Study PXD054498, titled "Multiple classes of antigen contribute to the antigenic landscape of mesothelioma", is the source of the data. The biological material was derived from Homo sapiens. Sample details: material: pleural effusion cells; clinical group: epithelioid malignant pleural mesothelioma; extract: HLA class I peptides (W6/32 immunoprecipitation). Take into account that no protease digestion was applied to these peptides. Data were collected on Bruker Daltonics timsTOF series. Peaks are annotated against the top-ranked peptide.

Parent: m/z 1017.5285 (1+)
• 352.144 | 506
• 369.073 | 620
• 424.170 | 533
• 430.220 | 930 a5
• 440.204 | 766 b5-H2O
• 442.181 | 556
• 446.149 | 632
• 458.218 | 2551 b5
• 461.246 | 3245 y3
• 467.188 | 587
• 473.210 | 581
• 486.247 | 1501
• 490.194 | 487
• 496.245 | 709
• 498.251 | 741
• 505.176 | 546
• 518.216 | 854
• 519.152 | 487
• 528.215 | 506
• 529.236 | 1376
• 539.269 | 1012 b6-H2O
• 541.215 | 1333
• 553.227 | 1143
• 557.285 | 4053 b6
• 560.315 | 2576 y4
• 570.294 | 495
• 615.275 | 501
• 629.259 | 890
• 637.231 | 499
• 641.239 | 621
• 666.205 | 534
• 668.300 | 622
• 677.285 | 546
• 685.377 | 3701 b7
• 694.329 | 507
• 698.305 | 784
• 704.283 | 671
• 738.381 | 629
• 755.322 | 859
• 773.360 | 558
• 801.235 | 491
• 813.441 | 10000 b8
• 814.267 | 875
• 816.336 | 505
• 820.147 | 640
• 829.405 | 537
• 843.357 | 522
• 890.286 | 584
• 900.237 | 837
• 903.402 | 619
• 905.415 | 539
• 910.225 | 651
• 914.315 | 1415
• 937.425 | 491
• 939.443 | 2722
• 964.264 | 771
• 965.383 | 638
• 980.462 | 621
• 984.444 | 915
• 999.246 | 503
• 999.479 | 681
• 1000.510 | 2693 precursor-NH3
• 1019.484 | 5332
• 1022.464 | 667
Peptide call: TAADVVKQW (confident, 99%)
Modified residues: none; Formula: C46H72N12O14; Calculated mass: 1016.5291 Da; Bonds covered: 4 of 8; Protein: RalA-binding protein 1 (RALBP1, Q15311); Residues: 155-163; Taxon: Homo sapiens; Precursor neutral mass: 1016.521 Da